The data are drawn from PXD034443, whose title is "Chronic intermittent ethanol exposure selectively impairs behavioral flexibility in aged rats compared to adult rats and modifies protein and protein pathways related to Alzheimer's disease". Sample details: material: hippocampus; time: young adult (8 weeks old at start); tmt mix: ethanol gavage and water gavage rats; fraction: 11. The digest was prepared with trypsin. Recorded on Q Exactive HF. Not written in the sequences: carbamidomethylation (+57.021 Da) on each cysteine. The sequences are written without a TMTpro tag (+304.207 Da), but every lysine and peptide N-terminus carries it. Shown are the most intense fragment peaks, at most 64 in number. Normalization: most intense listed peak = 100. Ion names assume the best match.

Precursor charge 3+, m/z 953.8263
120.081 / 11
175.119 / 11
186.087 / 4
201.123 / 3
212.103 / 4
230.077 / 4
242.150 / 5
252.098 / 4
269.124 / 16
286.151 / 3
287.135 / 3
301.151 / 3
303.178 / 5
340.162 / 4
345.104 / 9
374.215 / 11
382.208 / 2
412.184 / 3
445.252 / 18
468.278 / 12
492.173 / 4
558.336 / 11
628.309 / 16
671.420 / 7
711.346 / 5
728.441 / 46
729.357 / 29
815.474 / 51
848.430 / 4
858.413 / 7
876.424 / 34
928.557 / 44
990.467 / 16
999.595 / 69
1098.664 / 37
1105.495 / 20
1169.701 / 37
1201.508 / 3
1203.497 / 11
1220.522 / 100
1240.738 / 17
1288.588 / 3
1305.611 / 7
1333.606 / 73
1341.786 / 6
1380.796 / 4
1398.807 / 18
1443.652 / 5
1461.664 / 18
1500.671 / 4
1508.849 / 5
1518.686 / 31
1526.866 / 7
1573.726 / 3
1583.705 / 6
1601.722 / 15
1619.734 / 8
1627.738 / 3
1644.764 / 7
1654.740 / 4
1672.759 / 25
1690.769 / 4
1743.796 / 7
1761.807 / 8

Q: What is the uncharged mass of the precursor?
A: 2858.457 Da. Working: subtract the proton mass 1.00728 from the m/z, then multiply by 3.

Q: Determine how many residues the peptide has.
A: Its length is 24 residues.

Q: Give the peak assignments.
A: {"y1 +R": 175.12, "y2 +Q": 303.18, "y3 +A": 374.22, "y4 +A": 445.25, "y5 +L": 558.34, "y6 +L": 671.42, "y7 +G": 728.44, "y8 +S": 815.47, "y9 +L": 928.56, "y10 +A": 999.60, "y11 +V": 1098.66, "y12 +A": 1169.70, "y13 +A": 1240.74, "y14 +T": 1341.79, "y15 +G": 1398.81, "y16 +Q": 1526.87, "b1 +Y": 468.28, "b2 +C": 628.31, "b3 +T": 729.36, "b4 +F": 876.42, "b5 +N": 990.47, "b6 +D": 1105.50, "b7 +D": 1220.52, "b8 +I": 1333.61, "b9 +Q": 1461.66, "b10 +G": 1518.69, "b11 +T": 1619.73, "b12 +A": 1690.77, "b13 +A": 1761.81, "y2-NH3": 286.15, "y15-H2O": 1380.80, "y16-H2O": 1508.85, "b3-H2O": 711.35, "b4-H2O": 858.41, "b7-NH3": 1203.50, "b9-H2O": 1443.65, "b10-H2O": 1500.67, "b11-H2O": 1601.72, "b12-H2O": 1672.76, "b13-H2O": 1743.80, "a4": 848.43, "a8": 1305.61, "QG internal": 186.09, "LS internal": 201.12, "ND internal": 230.08, "IQ internal": 242.15, "QGT-H2O internal": 269.12, "QGT internal": 287.14, "GTAA internal": 301.15, "NDD internal": 345.10, "FNDD internal": 492.17, "immonium F": 120.08}

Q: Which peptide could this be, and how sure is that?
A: YCTFNDDIQGTAAVALSGLLAAQR [very strong]

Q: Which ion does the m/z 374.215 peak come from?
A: m/z 374.215 is labelled y3, which refers to the last 3 residues (AQR), charge 1+.

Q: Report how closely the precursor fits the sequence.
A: The error is +0.5 ppm relative to the theoretical m/z of 953.8259.

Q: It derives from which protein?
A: Malic enzyme (Me2, A0A0G2K502), residues 287 to 310.